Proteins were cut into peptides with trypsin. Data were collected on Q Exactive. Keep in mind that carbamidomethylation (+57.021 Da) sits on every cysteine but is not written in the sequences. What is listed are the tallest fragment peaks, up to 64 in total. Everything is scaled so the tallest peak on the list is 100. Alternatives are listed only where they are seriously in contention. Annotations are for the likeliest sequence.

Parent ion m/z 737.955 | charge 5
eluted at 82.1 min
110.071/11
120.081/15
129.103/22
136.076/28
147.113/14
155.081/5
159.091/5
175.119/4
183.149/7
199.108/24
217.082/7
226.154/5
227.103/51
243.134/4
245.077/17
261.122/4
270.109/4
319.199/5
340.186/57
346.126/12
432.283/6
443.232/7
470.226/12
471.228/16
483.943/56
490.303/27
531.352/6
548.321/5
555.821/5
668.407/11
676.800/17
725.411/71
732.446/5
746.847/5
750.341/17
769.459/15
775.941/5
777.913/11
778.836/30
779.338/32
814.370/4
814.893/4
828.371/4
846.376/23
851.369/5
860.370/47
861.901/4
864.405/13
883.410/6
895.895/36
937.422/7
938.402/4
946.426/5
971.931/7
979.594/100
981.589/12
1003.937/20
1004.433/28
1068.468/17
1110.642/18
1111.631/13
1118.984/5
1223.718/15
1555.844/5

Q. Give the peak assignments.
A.
| m/z | ion |
|---|---|
| 147.11 | y1 +K |
| 319.20 | y3 +AT |
| 432.28 | y4 +L |
| 531.35 | y5 +V |
| 668.41 | y6 +H |
| 769.46 | y7 +T |
| 979.59 | y9 +PL |
| 490.30 | y9++ |
| 1110.64 | y10 +M |
| 555.82 | y10++ |
| 1223.72 | y11 +L |
| 725.41 | y13++ +PE |
| 483.94 | y13+++ |
| 775.94 | y14++ +T |
| 226.15 | b2 +KP |
| 470.23 | b4 +ED |
| 883.41 | b9 |
| 676.80 | b13++ |
| 750.34 | b14++ +F |
| 778.84 | b15++ +G |
| 860.37 | b16++ +Y |
| 895.90 | b17++ +A |
| 946.43 | b18++ +T |
| 1003.94 | b19++ +D |
| 1068.47 | b20++ +E |
| 1118.98 | b21++ +T |
| 129.10 | y1-H2O |
| 227.10 | b4-NH3++ |
| 851.37 | b16-H2O++ |
| 937.42 | b18-H2O++ |
| 199.11 | internal TP |
| 217.08 | internal TD |
| 243.13 | internal EL |
| 245.08 | internal ED |
| 340.19 | internal PEL |
| 346.13 | internal TDE |
| 443.23 | internal MPLT |
| 471.23 | internal PELM |
| 548.32 | internal PLTHV |
| 110.07 | H immonium |
| 120.08 | F immonium |
| 136.08 | Y immonium |
| 779.34 | b15++ isotope |
| 1004.43 | b19++ isotope |

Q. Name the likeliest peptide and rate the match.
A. KPEDIGAGDQGHM(ox)FGYATDETPELMPLTHVLATK
Confidence in the match: confident

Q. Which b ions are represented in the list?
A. b2, b4, b9, b13, b14, b15, b16, b17, b18, b19, b20 and b21.